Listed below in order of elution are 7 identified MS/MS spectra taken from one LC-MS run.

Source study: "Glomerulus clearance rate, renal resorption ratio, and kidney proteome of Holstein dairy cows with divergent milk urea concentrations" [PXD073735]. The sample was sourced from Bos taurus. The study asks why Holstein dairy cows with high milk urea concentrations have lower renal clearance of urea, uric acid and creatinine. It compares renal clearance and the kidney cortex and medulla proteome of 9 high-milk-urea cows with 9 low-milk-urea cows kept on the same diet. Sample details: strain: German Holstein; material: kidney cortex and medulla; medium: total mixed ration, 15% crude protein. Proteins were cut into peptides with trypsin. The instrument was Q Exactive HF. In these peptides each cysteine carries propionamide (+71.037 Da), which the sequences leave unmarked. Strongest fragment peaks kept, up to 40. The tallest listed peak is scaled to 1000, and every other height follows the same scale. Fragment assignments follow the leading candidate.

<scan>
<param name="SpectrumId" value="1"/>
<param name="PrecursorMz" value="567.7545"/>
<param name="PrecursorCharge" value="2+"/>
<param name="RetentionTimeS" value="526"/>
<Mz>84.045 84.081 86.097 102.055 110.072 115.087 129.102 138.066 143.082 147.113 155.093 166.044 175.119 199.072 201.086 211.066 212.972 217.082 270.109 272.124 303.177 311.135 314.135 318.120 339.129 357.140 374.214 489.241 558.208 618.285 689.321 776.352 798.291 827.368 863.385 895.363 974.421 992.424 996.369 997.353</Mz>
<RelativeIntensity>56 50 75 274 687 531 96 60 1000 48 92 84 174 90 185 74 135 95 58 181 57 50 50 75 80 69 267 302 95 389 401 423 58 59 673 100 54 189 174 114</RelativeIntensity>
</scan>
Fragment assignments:
  84.045 Imm-E-H2O
  102.055 Imm-E
  115.087 a2
  143.082 b2
  175.119 y1
  199.072 int. ES-H2O
  201.086 int. AE
  217.082 int. ES
  272.124 b3
  303.177 y2
  374.214 y3
  489.241 y4
  618.285 y5
  689.321 y6
  776.352 y7
  863.385 y8
  974.421 y9-H2O
  992.424 y9
Proposed peptides:
* AAESSAEDAQR (secure)

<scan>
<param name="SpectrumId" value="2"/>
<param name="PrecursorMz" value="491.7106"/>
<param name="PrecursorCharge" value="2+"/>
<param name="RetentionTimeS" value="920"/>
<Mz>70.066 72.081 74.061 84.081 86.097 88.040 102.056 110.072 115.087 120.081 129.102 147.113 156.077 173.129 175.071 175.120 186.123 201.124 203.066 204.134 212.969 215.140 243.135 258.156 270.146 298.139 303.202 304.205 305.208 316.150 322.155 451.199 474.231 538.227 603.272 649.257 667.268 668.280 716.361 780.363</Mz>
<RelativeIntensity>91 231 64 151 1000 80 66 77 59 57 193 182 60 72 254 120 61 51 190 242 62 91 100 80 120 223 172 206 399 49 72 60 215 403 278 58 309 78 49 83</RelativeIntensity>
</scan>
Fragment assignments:
  86.097 Imm-L/I
  88.040 a1
  102.056 Imm-E
  173.129 int. SL-CO
  175.071 a2
  175.120 y1
  201.124 int. SL
  203.066 b2
  215.140 int. LE-CO
  243.135 int. LE
  258.156 y2-CH4SO
  298.139 b3-H2O
  316.150 b3
  322.155 y2
  451.199 y3
  474.231 y4-CH4SO
  538.227 y4
  603.272 y5-CH4SO
  649.257 y5-H2O
  667.268 y5
  716.361 y6-CH4SO
  780.363 y6
Proposed peptides:
* DSLESEM[Oxidation]R (secure)

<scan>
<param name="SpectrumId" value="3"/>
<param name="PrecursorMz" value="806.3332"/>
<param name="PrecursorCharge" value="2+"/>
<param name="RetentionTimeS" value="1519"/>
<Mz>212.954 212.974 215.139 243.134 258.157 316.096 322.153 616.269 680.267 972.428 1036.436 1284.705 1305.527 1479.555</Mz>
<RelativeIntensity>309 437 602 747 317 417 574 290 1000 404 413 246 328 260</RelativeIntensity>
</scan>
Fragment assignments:
  215.139 a2
  243.134 b2
  258.157 y2-CH4SO
  322.153 y2
  616.269 y5-CH4SO
  680.267 y5
  1036.436 y8
Proposed peptides:
* IEEGM[Oxidation]DQINEDM[Oxidation]R (probable)

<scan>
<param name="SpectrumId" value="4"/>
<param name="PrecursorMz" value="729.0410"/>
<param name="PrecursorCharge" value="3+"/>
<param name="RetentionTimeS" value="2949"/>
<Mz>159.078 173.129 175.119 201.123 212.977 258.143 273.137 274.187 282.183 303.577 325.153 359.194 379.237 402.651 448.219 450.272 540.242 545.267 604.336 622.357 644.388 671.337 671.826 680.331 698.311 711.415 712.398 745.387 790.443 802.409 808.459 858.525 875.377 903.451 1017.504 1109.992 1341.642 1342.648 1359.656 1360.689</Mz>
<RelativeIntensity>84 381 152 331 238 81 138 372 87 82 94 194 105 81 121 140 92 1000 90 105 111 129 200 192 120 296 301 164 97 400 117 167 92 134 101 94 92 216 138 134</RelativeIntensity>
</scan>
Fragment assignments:
  159.078 int. GT
  173.129 a2
  175.119 y1
  201.123 b2
  258.143 b3
  273.137 y5++
  282.183 int. PLA
  359.194 b4
  448.219 y4
  545.267 y5
  622.357 b7-H2O
  671.337 y14-H2O++
  671.826 y14-NH3++
  680.331 y14++
  745.387 y7
  802.409 y8
  808.459 b9-H2O
  903.451 y9
  1017.504 y10
  1341.642 y14-H2O
  1342.648 y14-NH3
  1359.656 y14
Proposed peptides:
* TVGTPLASVPGSTNTGTVPGSER (secure)

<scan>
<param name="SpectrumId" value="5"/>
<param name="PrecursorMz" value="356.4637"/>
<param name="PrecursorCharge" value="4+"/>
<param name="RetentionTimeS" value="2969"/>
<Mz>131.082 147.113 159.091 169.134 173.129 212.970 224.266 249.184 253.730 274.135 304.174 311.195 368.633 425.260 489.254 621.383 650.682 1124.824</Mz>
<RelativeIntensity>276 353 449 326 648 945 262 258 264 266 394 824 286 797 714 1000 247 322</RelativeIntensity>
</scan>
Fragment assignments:
  304.174 b2
  311.195 y5++
  425.260 y3
  489.254 b4
  621.383 y5
Proposed peptides:
* RFQGLSLPVHLR (probable)

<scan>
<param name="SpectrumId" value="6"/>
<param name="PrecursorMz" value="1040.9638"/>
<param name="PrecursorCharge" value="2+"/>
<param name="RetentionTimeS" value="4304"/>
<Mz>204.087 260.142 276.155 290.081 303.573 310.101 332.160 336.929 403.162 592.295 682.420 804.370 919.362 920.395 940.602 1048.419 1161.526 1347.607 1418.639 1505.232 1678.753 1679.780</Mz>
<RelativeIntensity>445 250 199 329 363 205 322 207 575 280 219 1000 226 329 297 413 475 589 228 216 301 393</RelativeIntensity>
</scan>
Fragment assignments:
  260.142 a2
  290.081 int. CD
  332.160 int. PYA
  403.162 b3
  592.295 y5
  804.370 y7
  920.395 b7
  1161.526 y10
  1347.607 y11
  1418.639 y12
  1678.753 y14
Proposed peptides:
* ICDPYAWLEDPDSEQTK (probable)

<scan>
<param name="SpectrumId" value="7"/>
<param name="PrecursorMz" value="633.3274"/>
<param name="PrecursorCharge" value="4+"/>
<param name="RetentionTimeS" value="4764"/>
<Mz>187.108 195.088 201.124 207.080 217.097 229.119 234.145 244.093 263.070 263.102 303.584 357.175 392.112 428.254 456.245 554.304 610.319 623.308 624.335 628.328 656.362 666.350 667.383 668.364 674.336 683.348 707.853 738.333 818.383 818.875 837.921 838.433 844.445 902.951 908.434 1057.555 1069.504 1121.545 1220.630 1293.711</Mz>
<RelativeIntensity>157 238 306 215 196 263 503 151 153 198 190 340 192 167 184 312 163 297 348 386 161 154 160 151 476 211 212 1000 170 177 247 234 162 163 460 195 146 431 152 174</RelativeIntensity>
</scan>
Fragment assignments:
  195.088 int. GH
  201.124 int. VT
  229.119 int. VE
  234.145 y2
  244.093 int. GAD
  263.070 int. DM[Oxidation]
  357.175 b4
  392.112 int. DM[Oxidation]E
  456.245 b5
  610.319 b7-H2O
  623.308 y5
  628.328 b7
  674.336 y6-CH4SO
  707.853 y14++
  738.333 y6
  837.921 y16++
  838.433 b9-H2O
  844.445 y8-CH4SO
  908.434 y8
  1057.555 y11-CH4SO
  1121.545 y11
  1220.630 y12
Proposed peptides:
* LGADVTAVEFLGHVGGVGIDM[Oxidation]EISK (probable)